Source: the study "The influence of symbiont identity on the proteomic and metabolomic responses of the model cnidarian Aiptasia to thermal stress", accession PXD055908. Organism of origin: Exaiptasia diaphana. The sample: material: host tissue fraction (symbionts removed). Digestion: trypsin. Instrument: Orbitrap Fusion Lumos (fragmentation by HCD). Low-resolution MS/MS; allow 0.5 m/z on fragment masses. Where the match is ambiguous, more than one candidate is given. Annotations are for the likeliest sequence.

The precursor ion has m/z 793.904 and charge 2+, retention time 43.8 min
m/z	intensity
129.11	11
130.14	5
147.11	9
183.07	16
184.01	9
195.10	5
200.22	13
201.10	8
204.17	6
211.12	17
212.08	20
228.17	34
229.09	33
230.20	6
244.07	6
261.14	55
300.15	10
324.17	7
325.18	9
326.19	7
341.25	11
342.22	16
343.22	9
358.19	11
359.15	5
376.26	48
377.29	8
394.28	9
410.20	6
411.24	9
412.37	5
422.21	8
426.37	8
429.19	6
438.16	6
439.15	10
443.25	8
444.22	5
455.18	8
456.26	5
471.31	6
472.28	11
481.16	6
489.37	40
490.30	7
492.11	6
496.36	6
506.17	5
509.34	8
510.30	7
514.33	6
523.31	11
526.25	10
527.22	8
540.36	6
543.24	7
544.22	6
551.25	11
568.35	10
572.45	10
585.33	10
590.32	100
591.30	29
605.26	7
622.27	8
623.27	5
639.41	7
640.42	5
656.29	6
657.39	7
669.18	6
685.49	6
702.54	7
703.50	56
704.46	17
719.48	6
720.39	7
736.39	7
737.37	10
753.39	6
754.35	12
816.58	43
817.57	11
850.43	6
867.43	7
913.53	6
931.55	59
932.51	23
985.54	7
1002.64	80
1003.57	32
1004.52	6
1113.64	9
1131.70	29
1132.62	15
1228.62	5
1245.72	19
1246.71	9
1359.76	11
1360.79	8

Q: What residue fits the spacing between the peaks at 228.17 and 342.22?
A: The residue mass of asparagine (N) is 114.04, which matches the gap of 114.05.

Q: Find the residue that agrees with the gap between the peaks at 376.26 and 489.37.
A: Between the peaks lies a gap of 113.11, matching leucine or isoleucine (L/I), for which the residue mass is 113.08.

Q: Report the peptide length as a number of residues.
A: Peptide length = 15 residues.

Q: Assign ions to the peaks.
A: 147.11 y1 +K; 204.17 y2 +G; 261.14 y3 +G; 376.26 y4 +D; 489.37 y5 +L; 590.32 y6 +T; 703.50 y7 +I; 816.58 y8 +L; 931.55 y9 +D; 1002.64 y10 +A; 1131.70 y11 +E; 1245.72 y12 +N; 1359.76 y13 +N; 737.37 y14(2+) +N; 228.17 b2 +IN; 342.22 b3 +N; 456.26 b4 +N; 585.33 b5 +E; 656.29 b6 +A; 129.11 y1-18; 358.19 y4-18; 471.31 y5-18; 472.28 y5-17; 572.45 y6-18; 685.49 y7-18; 913.53 y9-18; 985.54 y10-17; 1113.64 y11-18; 1228.62 y12-17; 211.12 b2-17; 324.17 b3-18; 325.18 b3-17; 439.15 b4-17; 568.35 b5-17; 639.41 b6-17; 753.39 b7-18; 754.35 b7-17; 867.43 b8-17; 200.22 a2; 377.29 y4+i; 490.30 y5+i; 591.30 y6+i; 704.46 y7+i; 817.57 y8+i; 932.51 y9+i; 1003.57 y10+i; 1132.62 y11+i; 1246.71 y12+i; 1360.79 y13+i

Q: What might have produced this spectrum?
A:
  INNNEADLITLDGGK (near certain)

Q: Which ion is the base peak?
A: m/z 590.32 is assigned as y6, that is, the last 6 residues (TLDGGK), charge 1+.

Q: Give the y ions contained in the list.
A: y1, y2, y3, y4, y5, y6, y7, y8, y9, y10, y11, y12, y13 and y14.

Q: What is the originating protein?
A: Transferrin (TF, A0A0N7ANC5), residues 72 to 86.